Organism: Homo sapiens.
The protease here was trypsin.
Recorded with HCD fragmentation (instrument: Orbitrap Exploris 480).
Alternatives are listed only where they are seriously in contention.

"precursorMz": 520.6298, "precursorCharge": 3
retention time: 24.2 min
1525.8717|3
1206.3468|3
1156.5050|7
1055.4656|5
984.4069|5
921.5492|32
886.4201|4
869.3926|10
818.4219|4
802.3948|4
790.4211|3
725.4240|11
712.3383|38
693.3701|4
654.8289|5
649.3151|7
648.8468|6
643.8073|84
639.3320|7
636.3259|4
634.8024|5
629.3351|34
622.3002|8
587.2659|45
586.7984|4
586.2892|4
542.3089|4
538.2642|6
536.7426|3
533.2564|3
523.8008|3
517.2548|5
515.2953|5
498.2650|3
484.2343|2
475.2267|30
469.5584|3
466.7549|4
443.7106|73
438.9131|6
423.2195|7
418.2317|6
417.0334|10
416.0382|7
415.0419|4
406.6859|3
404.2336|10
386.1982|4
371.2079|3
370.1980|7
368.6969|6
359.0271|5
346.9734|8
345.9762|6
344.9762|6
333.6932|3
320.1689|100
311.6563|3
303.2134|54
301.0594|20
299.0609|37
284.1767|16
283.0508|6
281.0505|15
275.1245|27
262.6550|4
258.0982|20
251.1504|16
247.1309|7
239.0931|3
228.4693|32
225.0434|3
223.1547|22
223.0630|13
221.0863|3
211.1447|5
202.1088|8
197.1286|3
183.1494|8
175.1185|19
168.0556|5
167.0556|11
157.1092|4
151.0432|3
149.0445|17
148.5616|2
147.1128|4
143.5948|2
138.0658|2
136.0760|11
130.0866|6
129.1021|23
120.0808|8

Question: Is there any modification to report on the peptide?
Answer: No modifications to list.

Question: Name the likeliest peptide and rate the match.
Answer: RRPNDPVPIPDKR, 0.99

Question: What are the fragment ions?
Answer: 320.1689 [b5²⁺] | 303.2134 [y2] | 629.3351 [b11²⁺] | 921.5492 [y8] | 175.1185 [y1] | 725.4240 [y6] | 404.2336 [y7-NH3²⁺] | 622.3002 [b5-NH3] | 423.2195 [PIPD internal] | 639.3320 [b5] | 368.6969 [b6²⁺] | 418.2317 [b7²⁺] | 515.2953 [y4] | 157.1092 [b2²⁺] | 818.4219 [b7-NH3] | 262.6550 [b4²⁺] | 466.7549 [b8²⁺] | 498.2650 [y4-NH3] | 311.6563 [b5-NH3²⁺] | 143.5948 [y2-NH3²⁺]

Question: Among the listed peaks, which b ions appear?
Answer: b2, b4, b5, b6, b7, b8 and b11.

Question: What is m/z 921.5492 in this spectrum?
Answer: The peak at m/z 921.5492 is y8: the last 8 residues (PVPIPDKR), charge 1+.

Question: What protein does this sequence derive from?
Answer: Sin3 histone deacetylase corepressor complex component SDS3 (SUDS3, Q9H7L9), residues 187 to 199.